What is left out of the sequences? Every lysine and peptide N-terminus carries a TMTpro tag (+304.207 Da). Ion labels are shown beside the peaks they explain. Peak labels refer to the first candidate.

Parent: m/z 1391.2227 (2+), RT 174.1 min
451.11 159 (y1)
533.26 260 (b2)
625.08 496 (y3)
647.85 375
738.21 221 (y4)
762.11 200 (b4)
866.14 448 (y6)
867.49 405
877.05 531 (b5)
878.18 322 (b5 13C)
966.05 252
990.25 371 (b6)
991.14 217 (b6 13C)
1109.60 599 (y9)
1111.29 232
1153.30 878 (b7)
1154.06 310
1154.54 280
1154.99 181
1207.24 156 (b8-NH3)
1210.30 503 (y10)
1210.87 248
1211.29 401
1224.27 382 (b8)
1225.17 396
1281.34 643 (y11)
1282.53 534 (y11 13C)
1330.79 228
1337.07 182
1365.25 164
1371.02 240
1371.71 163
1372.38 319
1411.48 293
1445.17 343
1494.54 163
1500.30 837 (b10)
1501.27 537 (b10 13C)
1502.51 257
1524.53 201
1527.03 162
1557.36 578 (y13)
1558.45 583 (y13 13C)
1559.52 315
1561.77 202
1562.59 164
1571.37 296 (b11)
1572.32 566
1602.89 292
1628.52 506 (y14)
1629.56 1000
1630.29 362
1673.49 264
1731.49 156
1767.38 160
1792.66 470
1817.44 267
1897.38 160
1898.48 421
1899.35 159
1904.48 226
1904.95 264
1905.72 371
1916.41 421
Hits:
- IDDNDLYAFEATGSVGALSSK | 0.99
Modifications: only the fixed ones | Formula: C110[13C]14H195N25[15N]4O42 | Calculated mass: 2780.4366 Da | Organism: Bacillus phage | Neutral mass: 2780.431 Da | Stretches of unproven order: I1-D2, D3-N4, F9-E10, G13-V15, G16-A17

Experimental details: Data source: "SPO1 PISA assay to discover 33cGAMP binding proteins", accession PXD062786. Taxon: Bacillus phage SPO1. Conditions of this sample: material: phage-infected cell lysate; extract: soluble protein after heat treatment (PISA); multiplexed conditions: buffer control, 3′3′-cGAMP 200 µM, 3′3′-cGG 200 µM; heat gradient 48–58 °C. Proteolysis was carried out with trypsin. Mass spectrometer: Orbitrap Eclipse. Fragmentation method: CID. Fragment m/z values are accurate only to about 0.5.